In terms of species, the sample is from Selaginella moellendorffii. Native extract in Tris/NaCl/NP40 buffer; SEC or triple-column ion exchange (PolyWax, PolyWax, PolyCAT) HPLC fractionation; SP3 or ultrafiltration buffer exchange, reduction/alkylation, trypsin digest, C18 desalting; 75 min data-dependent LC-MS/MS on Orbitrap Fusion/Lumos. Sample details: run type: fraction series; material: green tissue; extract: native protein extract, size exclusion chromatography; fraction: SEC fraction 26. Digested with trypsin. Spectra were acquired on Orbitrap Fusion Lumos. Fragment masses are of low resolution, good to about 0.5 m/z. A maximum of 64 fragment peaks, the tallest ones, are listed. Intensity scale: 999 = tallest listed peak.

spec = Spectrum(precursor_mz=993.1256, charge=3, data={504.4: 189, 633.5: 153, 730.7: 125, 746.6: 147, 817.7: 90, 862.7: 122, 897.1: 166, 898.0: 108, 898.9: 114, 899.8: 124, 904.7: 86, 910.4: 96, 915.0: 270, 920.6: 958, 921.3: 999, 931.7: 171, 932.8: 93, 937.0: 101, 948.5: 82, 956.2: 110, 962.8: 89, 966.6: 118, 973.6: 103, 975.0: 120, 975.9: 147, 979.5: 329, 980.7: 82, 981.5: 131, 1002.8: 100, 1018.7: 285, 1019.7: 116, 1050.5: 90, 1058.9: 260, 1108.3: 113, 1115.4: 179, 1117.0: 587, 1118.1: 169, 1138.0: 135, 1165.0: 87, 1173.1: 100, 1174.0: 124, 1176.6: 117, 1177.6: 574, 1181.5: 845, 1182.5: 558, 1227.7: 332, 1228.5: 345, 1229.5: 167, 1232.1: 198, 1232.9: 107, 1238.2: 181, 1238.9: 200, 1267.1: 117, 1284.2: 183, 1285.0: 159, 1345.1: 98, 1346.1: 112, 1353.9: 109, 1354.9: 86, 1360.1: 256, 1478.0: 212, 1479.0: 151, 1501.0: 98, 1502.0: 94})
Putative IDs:
1. QFVSTWLGNEDTVFDGYSNALEGWNK [probable, 90%]
Elemental formula: C135H189N33O44 | Theoretical neutral mass: 2976.3566 Da | Precursor error: -0.6 ppm | Backbone bonds with an ion: 12 of 25 | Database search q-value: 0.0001 | Order taken from the database: Q1-W6, G8-V13, G23-K26
Peak assignments:
504.4	y4
633.5	y5
730.7	b13-H2O(2+)
746.6	y6
817.7	y7
862.7	b7
931.7	y8
932.8	y8+i
1018.7	y9
1019.7	y9+i
1058.9	y19(2+)
1115.4	y20(2+)
1117.0	b20(2+)
1181.5	y10
1182.5	y10+i
1238.9	y11
1353.9	y12
1354.9	y12+i
1478.0	b13
1479.0	b13+i
1501.0	y13
1502.0	y13+i